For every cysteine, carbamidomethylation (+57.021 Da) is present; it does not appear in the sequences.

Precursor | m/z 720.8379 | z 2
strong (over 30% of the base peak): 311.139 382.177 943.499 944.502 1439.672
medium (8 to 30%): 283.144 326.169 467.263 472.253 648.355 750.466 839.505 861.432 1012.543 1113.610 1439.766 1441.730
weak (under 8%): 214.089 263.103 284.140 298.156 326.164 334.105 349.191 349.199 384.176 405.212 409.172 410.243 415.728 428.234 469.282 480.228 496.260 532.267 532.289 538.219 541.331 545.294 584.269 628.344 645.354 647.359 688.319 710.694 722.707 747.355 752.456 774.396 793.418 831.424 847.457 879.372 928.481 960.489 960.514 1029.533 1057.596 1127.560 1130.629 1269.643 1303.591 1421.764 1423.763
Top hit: FDMSVSELAEANK - highly likely, 90%
Mods: none | Chemical formula: C61H97N15O23S | Theoretical neutral mass: 1439.6602 Da | Mass error: +0.7 ppm | Explained intensity: 7% | Bond coverage: 6 of 12 | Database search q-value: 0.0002 | Protein match: Cell division protein DipM (dipM, A0A0H3C9Q9) | Protein positions: 312-324 | Order not shown by the fragments: F1-D2, M3-S4, A9-K13
Peak identities:
b2: 263.103
y5: 532.267
y6: 645.354
y7: 774.396
y8: 861.432
y9: 960.489
y10-H2O: 1029.533

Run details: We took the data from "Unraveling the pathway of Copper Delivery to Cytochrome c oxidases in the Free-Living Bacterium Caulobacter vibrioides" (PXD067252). Derived from Caulobacter vibrioides NA1000. Sample details: strain: NA1000; material: whole cells. Digestion of the proteins employed trypsin. Source instrument: timsTOF Pro.